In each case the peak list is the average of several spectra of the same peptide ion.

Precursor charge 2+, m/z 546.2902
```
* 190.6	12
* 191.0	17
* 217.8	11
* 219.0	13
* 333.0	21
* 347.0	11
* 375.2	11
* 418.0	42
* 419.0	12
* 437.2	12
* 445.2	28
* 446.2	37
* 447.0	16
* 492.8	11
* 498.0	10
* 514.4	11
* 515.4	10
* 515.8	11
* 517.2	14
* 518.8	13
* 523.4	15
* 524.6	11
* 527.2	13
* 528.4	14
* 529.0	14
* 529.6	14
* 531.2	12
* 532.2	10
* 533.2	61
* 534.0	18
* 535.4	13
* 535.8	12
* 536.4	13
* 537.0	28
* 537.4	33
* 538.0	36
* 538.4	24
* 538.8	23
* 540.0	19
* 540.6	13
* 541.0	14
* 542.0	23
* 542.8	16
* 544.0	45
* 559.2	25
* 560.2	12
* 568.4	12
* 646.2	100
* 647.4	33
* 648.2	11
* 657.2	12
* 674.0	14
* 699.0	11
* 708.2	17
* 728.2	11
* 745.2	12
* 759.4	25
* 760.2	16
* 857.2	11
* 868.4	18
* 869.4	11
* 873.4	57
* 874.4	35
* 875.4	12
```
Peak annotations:
y3 +EAK	347.0
y4 +A	418.0
y5 +D	533.2
y6 +L	646.2
y7 +L	759.4
y8 +N	873.4
y8 2+	437.2
b2 +AF	219.0
b3 +N	333.0
b4 +L	446.2
b5 +L	559.2
a2	191.0
precursor-H2O 2+	537.4
y4 13C	419.0
b5 13C	560.2
Ranked matches:
1) AFNLLDAEAK (near certain)
Theoretical neutral mass: 1090.5659 Da; Intensity explained: 37%; Backbone bonds with an ion: 6 of 9; Residues whose order the peaks leave open: A1-F2, E8-K10

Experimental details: In terms of species, the sample is from Danio rerio. MS2 fragmentation method: CID. Fragment m/z values are accurate only to about 0.5.